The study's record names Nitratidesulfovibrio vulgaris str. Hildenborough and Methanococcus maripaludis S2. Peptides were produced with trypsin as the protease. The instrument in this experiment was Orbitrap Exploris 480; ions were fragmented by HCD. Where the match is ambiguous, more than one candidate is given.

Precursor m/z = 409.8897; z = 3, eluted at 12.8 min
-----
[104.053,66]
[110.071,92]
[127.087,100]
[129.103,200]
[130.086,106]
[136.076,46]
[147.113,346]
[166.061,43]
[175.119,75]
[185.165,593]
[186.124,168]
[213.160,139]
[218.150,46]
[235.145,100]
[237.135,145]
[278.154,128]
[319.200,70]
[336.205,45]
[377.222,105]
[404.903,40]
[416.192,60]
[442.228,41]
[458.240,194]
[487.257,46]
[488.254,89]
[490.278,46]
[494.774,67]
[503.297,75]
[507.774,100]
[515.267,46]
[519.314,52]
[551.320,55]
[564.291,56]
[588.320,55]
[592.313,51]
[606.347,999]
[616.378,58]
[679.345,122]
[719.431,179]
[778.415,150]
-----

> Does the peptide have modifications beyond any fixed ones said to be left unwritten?
No.

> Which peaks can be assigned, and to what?
147.11 y(1), 129.10 y(1)-H2O, 458.24 y(8) 2+, 186.12 a(2), 778.42 y(7), 278.15 y(2), 679.35 y(6), 130.09 y(1)-NH3, 377.22 y(3), 507.77 y(9) 2+, 110.07 imm H, 488.25 y(4)-NH3, 104.05 imm M, 592.31 y(5), 336.21 int. VVH

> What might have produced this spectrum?
NVVHVSSQVMK (prob. 99%)

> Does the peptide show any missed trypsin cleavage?
No missed sites.

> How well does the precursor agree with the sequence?
The error is +2.5 ppm relative to the theoretical m/z of 409.8887.

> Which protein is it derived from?
60S ribosome subunit biogenesis protein NIP7 (MMP0016, Q6M1A1, Methanococcus maripaludis), residues 43 to 53.